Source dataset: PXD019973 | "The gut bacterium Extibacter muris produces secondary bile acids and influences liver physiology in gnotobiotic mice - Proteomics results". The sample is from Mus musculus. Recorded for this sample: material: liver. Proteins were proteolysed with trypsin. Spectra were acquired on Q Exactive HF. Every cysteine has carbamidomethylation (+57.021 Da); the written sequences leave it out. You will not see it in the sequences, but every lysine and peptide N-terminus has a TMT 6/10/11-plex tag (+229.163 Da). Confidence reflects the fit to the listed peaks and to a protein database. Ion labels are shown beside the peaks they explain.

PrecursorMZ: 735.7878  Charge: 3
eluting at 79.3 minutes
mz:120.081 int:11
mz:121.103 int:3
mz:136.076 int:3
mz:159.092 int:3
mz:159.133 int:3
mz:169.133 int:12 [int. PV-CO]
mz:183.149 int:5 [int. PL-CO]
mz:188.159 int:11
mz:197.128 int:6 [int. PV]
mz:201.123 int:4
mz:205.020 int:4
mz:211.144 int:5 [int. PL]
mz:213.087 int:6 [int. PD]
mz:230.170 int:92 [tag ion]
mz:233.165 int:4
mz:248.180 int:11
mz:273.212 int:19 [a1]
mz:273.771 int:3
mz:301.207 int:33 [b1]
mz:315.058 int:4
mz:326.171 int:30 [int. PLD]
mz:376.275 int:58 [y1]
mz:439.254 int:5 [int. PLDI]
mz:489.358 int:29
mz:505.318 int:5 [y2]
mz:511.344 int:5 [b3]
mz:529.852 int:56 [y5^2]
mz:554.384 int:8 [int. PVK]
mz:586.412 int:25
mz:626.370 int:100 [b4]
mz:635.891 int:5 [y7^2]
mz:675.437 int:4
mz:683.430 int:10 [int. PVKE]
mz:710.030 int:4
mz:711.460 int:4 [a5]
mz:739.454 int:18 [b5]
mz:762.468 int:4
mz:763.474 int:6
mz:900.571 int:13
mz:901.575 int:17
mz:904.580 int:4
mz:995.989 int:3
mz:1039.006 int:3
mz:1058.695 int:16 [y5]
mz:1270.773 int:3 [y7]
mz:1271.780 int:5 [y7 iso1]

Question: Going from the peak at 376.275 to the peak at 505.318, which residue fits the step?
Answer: A gap of 129.043 fits glutamate (E), residue mass 129.043.

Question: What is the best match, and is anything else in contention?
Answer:
#1 APLDIPVPDPVKEK (confidence 0.99)

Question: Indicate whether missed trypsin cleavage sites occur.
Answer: 1, C-terminal to K12.